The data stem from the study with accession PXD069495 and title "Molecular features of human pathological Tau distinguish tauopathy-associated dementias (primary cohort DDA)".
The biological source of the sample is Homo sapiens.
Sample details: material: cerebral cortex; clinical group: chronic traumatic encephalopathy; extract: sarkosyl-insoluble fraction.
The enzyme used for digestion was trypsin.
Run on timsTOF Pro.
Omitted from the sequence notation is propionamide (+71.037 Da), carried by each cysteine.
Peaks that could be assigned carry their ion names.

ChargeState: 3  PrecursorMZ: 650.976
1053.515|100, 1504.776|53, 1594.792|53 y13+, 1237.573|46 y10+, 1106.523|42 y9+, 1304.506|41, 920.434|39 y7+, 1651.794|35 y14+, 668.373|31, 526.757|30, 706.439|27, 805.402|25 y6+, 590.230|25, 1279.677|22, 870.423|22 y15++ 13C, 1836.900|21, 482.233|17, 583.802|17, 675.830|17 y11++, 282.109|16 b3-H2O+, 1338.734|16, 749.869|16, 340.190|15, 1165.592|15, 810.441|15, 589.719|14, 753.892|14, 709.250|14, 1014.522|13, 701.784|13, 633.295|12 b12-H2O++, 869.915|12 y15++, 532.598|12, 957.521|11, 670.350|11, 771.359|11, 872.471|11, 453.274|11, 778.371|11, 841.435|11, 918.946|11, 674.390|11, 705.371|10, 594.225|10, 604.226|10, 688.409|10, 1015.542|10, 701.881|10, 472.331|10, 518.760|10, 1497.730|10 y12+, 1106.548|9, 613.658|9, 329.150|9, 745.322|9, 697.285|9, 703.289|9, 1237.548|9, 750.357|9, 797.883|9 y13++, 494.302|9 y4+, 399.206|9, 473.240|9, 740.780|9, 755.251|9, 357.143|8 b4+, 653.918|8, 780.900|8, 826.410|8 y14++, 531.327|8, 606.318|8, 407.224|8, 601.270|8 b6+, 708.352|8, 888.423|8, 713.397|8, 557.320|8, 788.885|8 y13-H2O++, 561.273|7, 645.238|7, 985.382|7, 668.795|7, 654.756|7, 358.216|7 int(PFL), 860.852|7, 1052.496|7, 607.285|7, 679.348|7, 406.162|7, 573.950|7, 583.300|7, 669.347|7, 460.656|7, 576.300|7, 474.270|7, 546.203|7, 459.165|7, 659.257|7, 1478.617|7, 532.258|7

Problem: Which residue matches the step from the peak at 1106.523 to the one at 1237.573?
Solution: Observed difference: 131.050. Matching residue: methionine (M). Residue mass: 131.040.

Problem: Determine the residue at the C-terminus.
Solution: Lysine, i.e. K.

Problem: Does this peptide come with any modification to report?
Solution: Modifications to report: none.

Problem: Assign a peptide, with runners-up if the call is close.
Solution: DPSGPFLMSVDHCFSIK
Certainty: firm, 99%
Could also be: none close

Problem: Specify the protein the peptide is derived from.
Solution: Selenocysteine-specific elongation factor (EEFSEC, P57772), residues 219 to 235.